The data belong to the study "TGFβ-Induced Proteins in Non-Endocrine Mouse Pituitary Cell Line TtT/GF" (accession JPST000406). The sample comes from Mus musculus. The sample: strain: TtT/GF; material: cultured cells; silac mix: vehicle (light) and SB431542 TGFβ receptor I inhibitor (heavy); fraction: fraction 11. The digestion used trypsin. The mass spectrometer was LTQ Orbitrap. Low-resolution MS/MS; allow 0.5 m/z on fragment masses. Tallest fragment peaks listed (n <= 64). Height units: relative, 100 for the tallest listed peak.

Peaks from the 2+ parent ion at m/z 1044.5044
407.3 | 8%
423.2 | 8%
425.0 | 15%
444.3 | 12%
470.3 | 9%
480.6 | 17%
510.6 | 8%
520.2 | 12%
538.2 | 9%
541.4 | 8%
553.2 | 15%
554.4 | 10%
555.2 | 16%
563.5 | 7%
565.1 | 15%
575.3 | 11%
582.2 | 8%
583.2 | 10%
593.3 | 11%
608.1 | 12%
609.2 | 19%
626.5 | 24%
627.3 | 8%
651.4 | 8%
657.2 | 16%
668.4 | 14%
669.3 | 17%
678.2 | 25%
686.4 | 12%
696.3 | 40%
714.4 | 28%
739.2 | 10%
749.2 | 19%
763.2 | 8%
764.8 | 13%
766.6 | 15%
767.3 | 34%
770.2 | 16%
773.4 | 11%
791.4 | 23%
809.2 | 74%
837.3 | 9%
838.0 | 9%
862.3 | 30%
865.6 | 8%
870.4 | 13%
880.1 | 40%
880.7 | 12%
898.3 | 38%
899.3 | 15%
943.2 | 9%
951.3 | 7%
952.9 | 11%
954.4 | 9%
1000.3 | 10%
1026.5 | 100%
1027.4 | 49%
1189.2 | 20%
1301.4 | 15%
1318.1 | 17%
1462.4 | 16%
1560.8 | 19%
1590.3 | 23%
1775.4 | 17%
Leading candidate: VSQAAAELQQYC(+57.02)IQNAC(+57.02)K(+6.02), 0.99
Formula: C80[13C]6H140N26O30S2
Theoretical neutral mass: 2086.9871 Da
Intensity explained: 26%
Bond coverage: 8 of 17
Protein match: Guanine nucleotide-binding protein G(I)/G(S)/G(O) subunit gamma-10 (Gng10, Q9CXP8)
Protein positions: 28-45
Protein's organism: Mus musculus
Residues whose order the peaks leave open: V1-S2, Q3-E7, Q14-K18
Annotation:
| m/z | ion |
|---|---|
| 739.2 | y6+ |
| 951.3 | y16++ |
| 657.2 | b7+ |
| 770.2 | b8+ |
| 898.3 | b9+ |
| 1026.5 | b10+ |
| 1189.2 | b11+ |
| 1462.4 | b13+ |
| 608.1 | y5-H2O+ |
| 1301.4 | y10-NH3+ |
| 1027.4 | b10+ isotope |